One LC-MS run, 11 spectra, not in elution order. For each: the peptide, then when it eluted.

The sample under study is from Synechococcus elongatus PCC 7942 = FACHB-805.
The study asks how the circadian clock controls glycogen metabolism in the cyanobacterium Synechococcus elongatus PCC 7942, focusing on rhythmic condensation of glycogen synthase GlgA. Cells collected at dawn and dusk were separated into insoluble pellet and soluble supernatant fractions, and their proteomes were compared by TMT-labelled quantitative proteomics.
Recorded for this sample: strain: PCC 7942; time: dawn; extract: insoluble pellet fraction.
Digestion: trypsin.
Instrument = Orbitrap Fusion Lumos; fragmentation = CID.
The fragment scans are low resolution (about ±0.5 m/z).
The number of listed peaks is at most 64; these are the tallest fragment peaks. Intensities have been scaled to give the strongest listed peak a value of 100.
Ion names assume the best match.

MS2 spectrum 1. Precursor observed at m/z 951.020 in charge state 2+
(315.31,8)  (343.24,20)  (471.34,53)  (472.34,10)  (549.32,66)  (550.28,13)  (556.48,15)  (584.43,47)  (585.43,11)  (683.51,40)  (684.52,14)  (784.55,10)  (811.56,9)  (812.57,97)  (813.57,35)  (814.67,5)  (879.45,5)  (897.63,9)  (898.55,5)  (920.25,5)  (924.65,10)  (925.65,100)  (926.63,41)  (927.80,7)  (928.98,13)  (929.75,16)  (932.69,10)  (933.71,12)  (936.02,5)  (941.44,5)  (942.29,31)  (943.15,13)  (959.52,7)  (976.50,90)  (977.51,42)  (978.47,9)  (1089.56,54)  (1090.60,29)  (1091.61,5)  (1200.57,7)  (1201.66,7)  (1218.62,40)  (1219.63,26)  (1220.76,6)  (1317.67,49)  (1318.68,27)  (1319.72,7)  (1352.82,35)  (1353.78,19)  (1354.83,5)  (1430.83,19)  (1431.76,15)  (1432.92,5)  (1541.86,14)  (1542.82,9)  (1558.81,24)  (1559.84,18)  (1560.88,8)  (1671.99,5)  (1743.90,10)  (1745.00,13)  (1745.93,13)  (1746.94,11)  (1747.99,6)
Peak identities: 549.32 = y4, 879.45 = y7, 976.50 = y8, 1089.56 = y9, 1218.62 = y10, 1317.67 = y11, 1430.83 = y12, 1558.81 = y13, 343.24 = b1, 471.34 = b2, 584.43 = b3, 683.51 = b4, 812.57 = b5, 925.65 = b6, 1352.82 = b10, 959.52 = y8-NH3, 1200.57 = y10-H2O, 1541.86 = y13-NH3, 315.31 = a1, 556.48 = a3, 784.55 = a5, 897.63 = a6, 942.29 = prec-H2O²⁺, 472.34 = b2 isotope, 550.28 = y4 isotope, 585.43 = b3 isotope, 684.52 = b4 isotope, 813.57 = b5 isotope, 926.63 = b6 isotope, 977.51 = y8 isotope, 1090.60 = y9 isotope, 1219.63 = y10 isotope, 1318.68 = y11 isotope, 1353.78 = b10 isotope, 1431.76 = y12 isotope, 1542.82 = y13-NH3 isotope, 1559.84 = y13 isotope
Interpretation: (tmt)-IQIVELPTNDTWSR, 99%
Elution time: 81.0 minutes

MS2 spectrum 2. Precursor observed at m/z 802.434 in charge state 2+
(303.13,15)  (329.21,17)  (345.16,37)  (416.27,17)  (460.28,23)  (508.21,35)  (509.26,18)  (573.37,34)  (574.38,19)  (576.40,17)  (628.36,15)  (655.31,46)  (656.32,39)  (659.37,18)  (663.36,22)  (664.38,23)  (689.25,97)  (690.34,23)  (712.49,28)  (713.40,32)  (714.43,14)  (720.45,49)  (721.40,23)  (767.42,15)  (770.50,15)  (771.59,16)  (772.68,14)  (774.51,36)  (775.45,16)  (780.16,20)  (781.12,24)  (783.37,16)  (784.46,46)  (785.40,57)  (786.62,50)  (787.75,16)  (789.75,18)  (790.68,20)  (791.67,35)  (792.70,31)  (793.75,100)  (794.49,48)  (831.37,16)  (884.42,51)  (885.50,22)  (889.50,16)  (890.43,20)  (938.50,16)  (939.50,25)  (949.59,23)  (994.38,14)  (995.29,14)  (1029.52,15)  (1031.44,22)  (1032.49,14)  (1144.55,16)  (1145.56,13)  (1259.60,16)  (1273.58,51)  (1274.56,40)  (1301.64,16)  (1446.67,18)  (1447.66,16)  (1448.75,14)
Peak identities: 659.37 = y5, 884.42 = y7, 1031.44 = y8, 1144.55 = y9, 1273.58 = y10, 460.28 = b2, 573.37 = b3, 720.45 = b4, 1301.64 = b9, 303.13 = y2 or a1, 793.75 = prec-H2O²⁺, 721.40 = b4 isotope, 885.50 = y7 isotope, 1032.49 = y8 isotope, 1145.56 = y9 isotope, 1274.56 = y10 isotope
Interpretation: (tmt)-TELFPQQVEQR, 99%
Elution time: 69.7 minutes

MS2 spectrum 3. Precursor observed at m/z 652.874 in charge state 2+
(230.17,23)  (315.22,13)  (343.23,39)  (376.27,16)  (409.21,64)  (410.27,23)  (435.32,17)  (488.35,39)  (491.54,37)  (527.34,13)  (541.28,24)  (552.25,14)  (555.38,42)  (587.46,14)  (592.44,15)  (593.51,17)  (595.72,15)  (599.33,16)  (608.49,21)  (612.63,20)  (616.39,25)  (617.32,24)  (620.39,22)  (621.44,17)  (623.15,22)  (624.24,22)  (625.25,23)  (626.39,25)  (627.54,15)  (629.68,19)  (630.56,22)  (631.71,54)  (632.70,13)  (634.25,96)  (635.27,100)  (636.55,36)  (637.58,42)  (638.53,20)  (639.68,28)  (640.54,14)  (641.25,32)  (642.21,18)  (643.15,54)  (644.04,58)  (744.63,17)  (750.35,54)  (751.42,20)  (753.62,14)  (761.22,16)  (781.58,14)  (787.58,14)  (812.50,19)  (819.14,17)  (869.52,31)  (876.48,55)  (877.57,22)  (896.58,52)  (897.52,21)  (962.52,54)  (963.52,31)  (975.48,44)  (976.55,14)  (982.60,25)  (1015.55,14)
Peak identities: 409.21 = y3, 750.35 = y6, 962.52 = y8, 343.23 = b1, 555.38 = b3, 781.58 = b5, 896.58 = b6, 315.22 = a1, 527.34 = a3, 644.04 = prec-H2O²⁺, 410.27 = y3 isotope, 751.42 = y6 isotope, 897.52 = b6 isotope, 963.52 = y8 isotope
Interpretation: (tmt)-LPDLIDYAR, 99%
Elution time: 83.1 minutes

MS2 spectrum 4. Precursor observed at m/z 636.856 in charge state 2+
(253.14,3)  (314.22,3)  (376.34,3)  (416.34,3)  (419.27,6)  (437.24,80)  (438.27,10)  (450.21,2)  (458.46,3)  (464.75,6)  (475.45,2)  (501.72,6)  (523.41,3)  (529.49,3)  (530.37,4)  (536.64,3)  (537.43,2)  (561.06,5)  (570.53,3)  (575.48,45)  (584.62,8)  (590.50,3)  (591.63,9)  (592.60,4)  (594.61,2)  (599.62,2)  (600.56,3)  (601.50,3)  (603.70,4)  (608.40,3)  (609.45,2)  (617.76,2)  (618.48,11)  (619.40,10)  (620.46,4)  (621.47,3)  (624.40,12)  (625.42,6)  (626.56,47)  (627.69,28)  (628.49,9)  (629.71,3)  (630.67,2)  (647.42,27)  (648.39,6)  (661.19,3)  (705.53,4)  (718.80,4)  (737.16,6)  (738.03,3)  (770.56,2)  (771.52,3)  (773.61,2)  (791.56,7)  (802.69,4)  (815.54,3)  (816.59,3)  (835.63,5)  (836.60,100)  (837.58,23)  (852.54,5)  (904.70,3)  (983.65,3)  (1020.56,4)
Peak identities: 253.14 = y2, 437.24 = y4, 647.42 = y6, 815.54 = y8, 458.46 = b2, 626.56 = b4, 836.60 = b6, 1020.56 = b8, 419.27 = y4-H2O, 608.40 = b4-H2O, 705.53 = b5-H2O, 438.27 = y4 isotope, 648.39 = y6 isotope, 837.58 = b6 isotope
Interpretation: (tmt)-DLPAPLPSFS, 99%
Elution time: 84.6 minutes

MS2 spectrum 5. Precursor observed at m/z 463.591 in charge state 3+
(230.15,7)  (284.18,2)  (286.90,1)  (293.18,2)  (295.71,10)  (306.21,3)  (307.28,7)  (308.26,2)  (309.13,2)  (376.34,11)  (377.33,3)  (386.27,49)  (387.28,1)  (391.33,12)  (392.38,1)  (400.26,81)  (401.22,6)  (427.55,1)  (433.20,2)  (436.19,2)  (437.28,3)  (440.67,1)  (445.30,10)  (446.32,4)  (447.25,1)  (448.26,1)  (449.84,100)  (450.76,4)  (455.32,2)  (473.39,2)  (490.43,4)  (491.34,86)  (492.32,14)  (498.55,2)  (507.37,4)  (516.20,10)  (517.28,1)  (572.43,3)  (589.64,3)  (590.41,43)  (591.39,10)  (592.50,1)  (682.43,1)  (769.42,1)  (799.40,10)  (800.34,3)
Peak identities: 376.34 = y1, 491.34 = y2, 590.41 = y3, 295.71 = y3²⁺, 437.28 = y5²⁺, 516.20 = b3, 307.28 = b4²⁺, 799.40 = b5, 400.26 = b5²⁺, 449.84 = b6²⁺, 507.37 = b7²⁺, 572.43 = y3-H2O, 391.33 = b5-H2O²⁺, 377.33 = y1 isotope, 492.32 = y2 isotope, 517.28 = b3 isotope, 591.39 = y3 isotope, 800.34 = b5 isotope
Interpretation: (tmt)-GDNPWVDK(tmt), 99%
Elution time: 68.1 minutes

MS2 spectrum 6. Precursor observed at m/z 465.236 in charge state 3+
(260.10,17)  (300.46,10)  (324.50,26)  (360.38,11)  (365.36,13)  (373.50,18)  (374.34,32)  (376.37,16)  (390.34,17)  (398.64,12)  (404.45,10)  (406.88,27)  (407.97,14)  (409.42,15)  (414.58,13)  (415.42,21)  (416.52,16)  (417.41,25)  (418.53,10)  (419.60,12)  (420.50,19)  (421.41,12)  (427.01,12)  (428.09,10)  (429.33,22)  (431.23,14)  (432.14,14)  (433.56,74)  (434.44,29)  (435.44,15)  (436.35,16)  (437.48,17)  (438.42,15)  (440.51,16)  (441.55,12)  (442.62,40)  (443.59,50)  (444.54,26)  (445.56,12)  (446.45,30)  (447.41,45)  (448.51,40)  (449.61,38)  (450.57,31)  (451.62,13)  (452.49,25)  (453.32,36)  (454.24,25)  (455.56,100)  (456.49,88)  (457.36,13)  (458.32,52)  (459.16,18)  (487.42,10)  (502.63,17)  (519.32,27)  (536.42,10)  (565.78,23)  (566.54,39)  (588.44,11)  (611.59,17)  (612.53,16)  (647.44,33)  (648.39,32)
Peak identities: 390.34 = y3, 647.44 = y5, 519.32 = y4 or b3
Interpretation: (tmt)-AM(ox)AEVQEQSR, 98%
Elution time: 52.0 minutes

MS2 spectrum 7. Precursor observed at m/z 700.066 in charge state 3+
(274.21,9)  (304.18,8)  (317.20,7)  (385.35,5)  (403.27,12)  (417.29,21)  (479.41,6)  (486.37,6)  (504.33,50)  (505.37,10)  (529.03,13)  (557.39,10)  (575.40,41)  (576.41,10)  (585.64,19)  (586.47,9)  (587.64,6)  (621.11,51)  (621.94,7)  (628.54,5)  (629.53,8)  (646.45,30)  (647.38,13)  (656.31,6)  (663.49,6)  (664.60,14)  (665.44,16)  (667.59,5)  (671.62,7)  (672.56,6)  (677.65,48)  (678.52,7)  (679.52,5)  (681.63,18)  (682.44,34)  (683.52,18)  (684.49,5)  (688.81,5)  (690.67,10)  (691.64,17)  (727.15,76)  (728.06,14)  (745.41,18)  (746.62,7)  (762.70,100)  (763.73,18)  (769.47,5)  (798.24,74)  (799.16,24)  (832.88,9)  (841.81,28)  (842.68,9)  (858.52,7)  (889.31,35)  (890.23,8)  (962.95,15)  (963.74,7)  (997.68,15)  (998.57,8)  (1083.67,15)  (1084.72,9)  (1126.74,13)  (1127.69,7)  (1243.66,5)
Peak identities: 304.18 = y2, 417.29 = y3, 504.33 = y4, 575.40 = y5, 646.45 = y6, 745.41 = y7, 858.52 = y8, 479.41 = b6²⁺, 529.03 = b7²⁺, 585.64 = b8²⁺, 621.11 = b9²⁺, 677.65 = b10²⁺, 727.15 = b11²⁺, 762.70 = b12²⁺, 798.24 = b13²⁺, 841.81 = b14²⁺, 962.95 = b16²⁺, 486.37 = y4-H2O, 557.39 = y5-H2O, 889.31 = b15-H2O²⁺, 505.37 = y4 isotope, 576.41 = y5 isotope, 647.38 = y6 isotope
Interpretation: (tmt)-HAEYVQVLALVAASLER, 99%
Elution time: 97.6 minutes

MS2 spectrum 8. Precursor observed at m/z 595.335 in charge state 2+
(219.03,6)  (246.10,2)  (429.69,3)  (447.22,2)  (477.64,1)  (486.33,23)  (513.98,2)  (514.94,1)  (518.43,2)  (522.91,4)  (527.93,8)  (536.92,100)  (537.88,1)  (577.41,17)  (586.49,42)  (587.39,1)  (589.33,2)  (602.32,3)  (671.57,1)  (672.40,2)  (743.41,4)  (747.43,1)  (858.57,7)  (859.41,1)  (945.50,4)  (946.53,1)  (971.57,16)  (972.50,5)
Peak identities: 219.03 = y2, 447.22 = y4, 589.33 = y6, 743.41 = b6, 858.57 = b7, 971.57 = b8, 586.49 = prec-H2O²⁺, 859.41 = b7 isotope, 972.50 = b8 isotope
Interpretation: (tmt)-NVGTAADLTV, 99%
Elution time: 69.8 minutes

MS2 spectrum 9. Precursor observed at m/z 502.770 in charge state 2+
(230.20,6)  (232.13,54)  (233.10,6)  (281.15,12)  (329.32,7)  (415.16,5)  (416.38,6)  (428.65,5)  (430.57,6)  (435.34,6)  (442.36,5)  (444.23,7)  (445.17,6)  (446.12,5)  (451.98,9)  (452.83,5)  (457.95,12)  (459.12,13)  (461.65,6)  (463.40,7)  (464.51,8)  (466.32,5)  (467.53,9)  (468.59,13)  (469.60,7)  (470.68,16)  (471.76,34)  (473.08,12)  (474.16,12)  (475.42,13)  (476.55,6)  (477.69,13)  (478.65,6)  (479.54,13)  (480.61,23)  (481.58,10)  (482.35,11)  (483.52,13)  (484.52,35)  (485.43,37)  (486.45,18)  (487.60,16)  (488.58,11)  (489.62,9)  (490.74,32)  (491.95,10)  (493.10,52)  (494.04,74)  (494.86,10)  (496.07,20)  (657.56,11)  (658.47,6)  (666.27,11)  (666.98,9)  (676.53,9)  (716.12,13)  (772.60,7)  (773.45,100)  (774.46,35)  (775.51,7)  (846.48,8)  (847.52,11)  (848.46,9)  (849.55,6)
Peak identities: 232.13 = y2, 475.42 = y4, 676.53 = y6, 329.32 = b1, 416.38 = b2, 773.45 = b5, 494.04 = prec-H2O²⁺, 774.46 = b5 isotope
Interpretation: (tmt)-VSNQDGR, 95%
Elution time: 49.1 minutes

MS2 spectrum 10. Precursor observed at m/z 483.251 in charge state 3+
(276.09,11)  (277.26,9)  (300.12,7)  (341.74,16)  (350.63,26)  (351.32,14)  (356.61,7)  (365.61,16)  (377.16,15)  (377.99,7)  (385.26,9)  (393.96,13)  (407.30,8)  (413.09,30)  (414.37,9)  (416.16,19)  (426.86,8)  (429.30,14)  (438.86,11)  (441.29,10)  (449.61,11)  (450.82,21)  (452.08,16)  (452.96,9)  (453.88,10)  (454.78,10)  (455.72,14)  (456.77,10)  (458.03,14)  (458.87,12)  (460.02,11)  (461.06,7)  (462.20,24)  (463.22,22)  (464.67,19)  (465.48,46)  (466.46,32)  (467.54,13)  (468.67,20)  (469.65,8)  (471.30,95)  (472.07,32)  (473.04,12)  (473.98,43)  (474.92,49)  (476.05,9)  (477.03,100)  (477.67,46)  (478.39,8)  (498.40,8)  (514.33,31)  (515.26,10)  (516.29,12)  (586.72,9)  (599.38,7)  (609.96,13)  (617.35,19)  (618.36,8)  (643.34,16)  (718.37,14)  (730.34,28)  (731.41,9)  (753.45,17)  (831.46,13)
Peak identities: 276.09 = y2, 514.33 = y4, 643.34 = y5, 730.34 = y6, 365.61 = y6²⁺, 831.46 = y7, 416.16 = y7²⁺, 429.30 = b2, 516.29 = b3, 617.35 = b4, 718.37 = b5, 586.72 = b9²⁺, 356.61 = y6-H2O²⁺, 599.38 = b4-H2O, 515.26 = y4 isotope, 618.36 = b4 isotope, 731.41 = y6 isotope
Interpretation: (tmt)-AQSTTSETHTR, 99%
Elution time: 47.5 minutes

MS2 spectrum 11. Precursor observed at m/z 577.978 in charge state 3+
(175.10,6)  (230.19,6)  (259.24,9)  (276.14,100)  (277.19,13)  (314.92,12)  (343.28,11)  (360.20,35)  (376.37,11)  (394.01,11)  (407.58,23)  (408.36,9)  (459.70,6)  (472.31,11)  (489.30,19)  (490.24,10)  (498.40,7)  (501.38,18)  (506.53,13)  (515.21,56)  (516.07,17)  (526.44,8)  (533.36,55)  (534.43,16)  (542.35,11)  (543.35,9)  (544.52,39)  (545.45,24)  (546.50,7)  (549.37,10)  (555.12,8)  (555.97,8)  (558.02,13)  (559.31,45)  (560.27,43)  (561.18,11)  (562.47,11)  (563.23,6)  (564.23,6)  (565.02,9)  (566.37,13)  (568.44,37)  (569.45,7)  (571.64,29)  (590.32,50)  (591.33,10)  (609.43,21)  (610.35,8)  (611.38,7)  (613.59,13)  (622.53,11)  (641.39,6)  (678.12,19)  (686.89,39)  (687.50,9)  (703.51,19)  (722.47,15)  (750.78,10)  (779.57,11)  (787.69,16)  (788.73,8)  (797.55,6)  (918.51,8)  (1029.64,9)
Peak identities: 175.10 = y1, 360.20 = y4, 489.30 = y5, 590.32 = y6, 703.51 = y7, 918.51 = y9, 459.70 = y9²⁺, 314.92 = b3²⁺, 1029.64 = b7, 515.21 = b7²⁺, 622.53 = b9²⁺, 686.89 = b10²⁺, 722.47 = b11²⁺, 750.78 = b12²⁺, 779.57 = b13²⁺, 472.31 = y5-NH3, 797.55 = b5-NH3, 506.53 = b7-H2O²⁺, 613.59 = b9-H2O²⁺, 678.12 = b10-H2O²⁺, 591.33 = y6 isotope
Interpretation: (tmt)-RIEGESQITEAGGR, 99%
Elution time: 56.7 minutes